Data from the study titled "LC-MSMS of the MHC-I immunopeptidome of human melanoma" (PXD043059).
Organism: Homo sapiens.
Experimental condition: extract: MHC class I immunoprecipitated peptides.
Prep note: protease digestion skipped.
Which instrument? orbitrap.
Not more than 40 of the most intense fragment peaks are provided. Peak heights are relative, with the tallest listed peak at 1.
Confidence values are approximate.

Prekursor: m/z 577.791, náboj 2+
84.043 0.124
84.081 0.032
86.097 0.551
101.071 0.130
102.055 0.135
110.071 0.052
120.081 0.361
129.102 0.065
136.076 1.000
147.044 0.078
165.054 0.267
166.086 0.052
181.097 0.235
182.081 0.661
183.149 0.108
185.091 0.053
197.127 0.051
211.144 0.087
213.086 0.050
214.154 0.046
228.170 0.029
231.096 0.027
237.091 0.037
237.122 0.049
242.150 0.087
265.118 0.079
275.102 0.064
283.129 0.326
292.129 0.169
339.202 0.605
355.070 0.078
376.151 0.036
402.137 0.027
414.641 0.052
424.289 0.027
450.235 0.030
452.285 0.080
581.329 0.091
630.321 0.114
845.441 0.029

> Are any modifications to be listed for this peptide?
The answer is no.

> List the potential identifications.
YQPLQIETY
Estimated probability: 0.98

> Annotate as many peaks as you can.
y1 = 182.081 | y2 = 283.129 | b2 = 292.129 | b5 = 630.321 | y2-H2O = 265.118 | y7-H2O = 845.441 | b2-NH3 = 275.102 | int(PL-CO) = 183.149 | int(PL) = 211.144 | int(ET-H2O) = 213.086 | int(LQ-CO) = 214.154 | int(ET) = 231.096 | int(LQ) = 242.150 | int(QPL) = 339.202 | int(PLQI) = 452.285 | int(PLQIE) = 581.329 | imm. E-H2O = 84.043 | imm. L/I = 86.097 | imm. Q = 101.071 | imm. E = 102.055 | imm. Y = 136.076